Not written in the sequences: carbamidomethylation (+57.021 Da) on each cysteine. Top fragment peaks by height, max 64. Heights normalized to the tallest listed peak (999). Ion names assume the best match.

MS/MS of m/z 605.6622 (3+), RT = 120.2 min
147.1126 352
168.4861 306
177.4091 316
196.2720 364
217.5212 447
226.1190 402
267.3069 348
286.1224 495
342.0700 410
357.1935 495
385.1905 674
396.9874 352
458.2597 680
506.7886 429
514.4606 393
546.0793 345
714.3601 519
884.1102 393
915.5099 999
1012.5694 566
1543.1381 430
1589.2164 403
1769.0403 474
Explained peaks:
* 147.1126 = y1
* 226.1190 = PQ internal
* 286.1224 = b3
* 357.1935 = a4
* 385.1905 = b4
* 458.2597 = y8(2+)
* 506.7886 = y9(2+)
* 714.3601 = b7-18
* 915.5099 = y8
* 1012.5694 = y9
Likeliest peptide: PGMVVTFAPPQLTTEVK
Probability correct: 90%
Modified residues: none; Backbone bonds with an ion: 5 of 16; Precursor neutral mass: 1813.965 Da

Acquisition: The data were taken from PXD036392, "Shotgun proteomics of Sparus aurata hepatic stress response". Taxon: Sparus aurata. Conditions of this sample: material: liver; trial: overcrowding; time: 54 days. Digestion of the proteins employed trypsin. For these measurements the instrument was Q Exactive.